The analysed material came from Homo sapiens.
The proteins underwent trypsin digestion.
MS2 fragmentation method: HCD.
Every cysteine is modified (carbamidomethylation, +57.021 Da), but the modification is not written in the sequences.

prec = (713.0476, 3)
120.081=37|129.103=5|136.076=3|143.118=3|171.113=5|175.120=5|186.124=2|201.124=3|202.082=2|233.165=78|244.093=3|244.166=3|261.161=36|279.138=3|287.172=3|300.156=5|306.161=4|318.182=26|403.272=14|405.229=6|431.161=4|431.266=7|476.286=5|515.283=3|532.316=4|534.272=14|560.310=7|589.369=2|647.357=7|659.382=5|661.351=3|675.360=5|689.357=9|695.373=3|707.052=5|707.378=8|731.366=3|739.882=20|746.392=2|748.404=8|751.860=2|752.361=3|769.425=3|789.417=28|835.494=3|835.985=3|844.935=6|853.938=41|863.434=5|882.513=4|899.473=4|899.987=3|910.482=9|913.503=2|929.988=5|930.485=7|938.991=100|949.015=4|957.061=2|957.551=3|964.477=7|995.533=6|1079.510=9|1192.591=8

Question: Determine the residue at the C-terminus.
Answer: Arginine, symbol R.

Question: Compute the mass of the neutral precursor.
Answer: The expression (m/z − 1.00728) × 3 evaluates to 2136.121 Da.

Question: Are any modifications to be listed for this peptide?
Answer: Nope.

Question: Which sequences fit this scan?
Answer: FLGLEVTGKLDTDTLEVMR
Est. probability: 99%
Competing matches: n/a

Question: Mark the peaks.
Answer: Imm-F at 120.08, internal LG-CO at 143.12, internal LG at 171.11, y(1) at 175.12, internal GK at 186.12, internal VT at 201.12, a(2) at 233.17, b(2) at 261.16, internal TGK at 287.17, internal GLE at 300.16, y(2) at 306.16, b(3) at 318.18, a(4) at 403.27, y(3) at 405.23, b(4) at 431.27, a(5) at 532.32, y(4) at 534.27, b(5) at 560.31, y(5) at 647.36, b(6) at 659.38, y(12)^2 at 689.36, b(13)^2 at 695.37, p-NH3^3 at 707.38, y(13)^2 at 739.88, y(6) at 748.40, y(14)^2 at 789.42, y(15)-H2O^2 at 844.94, y(15)^2 at 853.94, y(7) at 863.43, y(16)^2 at 910.48, y(17)-H2O^2 at 929.99, y(17)-NH3^2 at 930.49, y(17)^2 at 938.99, y(8) at 964.48, y(18)^2 at 995.53, y(9) at 1079.51, y(10) at 1192.59

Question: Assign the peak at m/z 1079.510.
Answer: The m/z 1079.510 peak is y(9), meaning the last 9 residues (DTDTLEVMR), charge 1+.

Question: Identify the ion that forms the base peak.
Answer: At m/z 938.991 the ion is y(17)^2, which denotes the last 17 residues (GLEVTGKLDTDTLEVMR), charge 2+.

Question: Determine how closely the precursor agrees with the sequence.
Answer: The calculated value is m/z 713.0452, and the resulting error is +3.4 ppm.